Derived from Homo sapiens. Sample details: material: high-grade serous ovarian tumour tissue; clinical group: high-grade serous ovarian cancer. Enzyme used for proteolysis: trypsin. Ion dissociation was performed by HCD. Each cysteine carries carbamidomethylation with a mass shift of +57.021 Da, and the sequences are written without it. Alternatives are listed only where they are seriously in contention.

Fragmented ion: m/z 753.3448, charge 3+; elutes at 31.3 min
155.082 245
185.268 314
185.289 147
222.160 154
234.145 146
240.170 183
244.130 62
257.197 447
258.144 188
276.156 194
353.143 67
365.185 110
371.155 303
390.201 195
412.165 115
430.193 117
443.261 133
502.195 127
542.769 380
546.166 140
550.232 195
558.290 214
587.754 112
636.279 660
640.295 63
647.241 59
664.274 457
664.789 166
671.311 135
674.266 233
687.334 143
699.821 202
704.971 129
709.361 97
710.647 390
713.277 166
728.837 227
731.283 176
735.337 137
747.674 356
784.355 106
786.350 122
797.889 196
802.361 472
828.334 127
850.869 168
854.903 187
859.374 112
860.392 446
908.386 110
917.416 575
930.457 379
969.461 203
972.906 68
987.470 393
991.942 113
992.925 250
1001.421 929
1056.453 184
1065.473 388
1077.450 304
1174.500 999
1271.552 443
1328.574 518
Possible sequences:
- KKGEDEDKGPPCGPVNCNEK - 99%
PTMs: only the fixed ones
Calculated mass: 2257.0103 Da
Order taken from the database: P14-V15
Assigned peaks:
int. GP	155.082
b2-NH3	240.170
int. DK	244.130
b2	257.197
y2-H2O	258.144
y2	276.156
y3	390.201
int. GPPC	412.165
int. KGED	430.193
b4	443.261
b10²⁺	542.769
y4	550.232
b5	558.290
y10²⁺	587.754
y11²⁺	636.279
y5-NH3	647.241
y5	664.274
y12²⁺	664.789
b12²⁺	671.311
b6	687.334
b13²⁺	699.821
y19³⁺	710.647
y13²⁺	728.837
parent-NH3³⁺	747.674
b7-H2O	784.355
y14²⁺	786.350
b15²⁺	797.889
b7	802.361
y15²⁺	850.869
b16²⁺	854.903
y7	860.392
y16²⁺	908.386
y8	917.416
b8	930.457
b9-H2O	969.461
y17²⁺	972.906
b9	987.470
b18²⁺	991.942
y18²⁺	1001.421
b19²⁺	1056.453
y19²⁺	1065.473
y9	1077.450
y10	1174.500
y11	1271.552
y12	1328.574